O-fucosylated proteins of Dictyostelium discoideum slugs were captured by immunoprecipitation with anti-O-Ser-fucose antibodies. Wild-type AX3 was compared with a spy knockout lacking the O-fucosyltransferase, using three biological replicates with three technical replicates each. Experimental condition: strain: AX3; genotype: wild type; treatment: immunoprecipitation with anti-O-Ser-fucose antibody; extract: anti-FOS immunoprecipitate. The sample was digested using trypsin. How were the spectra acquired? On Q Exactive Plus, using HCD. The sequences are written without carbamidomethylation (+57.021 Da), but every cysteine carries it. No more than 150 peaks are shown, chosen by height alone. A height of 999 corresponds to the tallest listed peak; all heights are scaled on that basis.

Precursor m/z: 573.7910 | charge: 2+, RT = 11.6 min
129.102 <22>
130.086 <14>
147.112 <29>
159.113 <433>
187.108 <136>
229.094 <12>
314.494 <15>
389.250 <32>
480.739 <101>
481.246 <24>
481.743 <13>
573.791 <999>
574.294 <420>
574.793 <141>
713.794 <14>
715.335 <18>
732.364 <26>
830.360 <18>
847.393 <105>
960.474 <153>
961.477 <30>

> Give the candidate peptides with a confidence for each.
* SVLDNNDNKK (prob. 0.99)

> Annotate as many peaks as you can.
129.102 = y1-H2O | 130.086 = y1-NH3 | 147.112 = y1 | 159.113 = a2 | 187.108 = b2 | 229.094 = internal NN | 389.250 = y3 | 480.739 = y8^2 | 573.791 = precursor^2 | 574.294 = precursor^2 M+1 | 574.793 = precursor^2 M+2 | 715.335 = y6-NH3 | 732.364 = y6 | 830.360 = y7-NH3 | 847.393 = y7 | 960.474 = y8 | 961.477 = y8 M+1

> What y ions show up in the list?
y1, y3, y6, y7 and y8.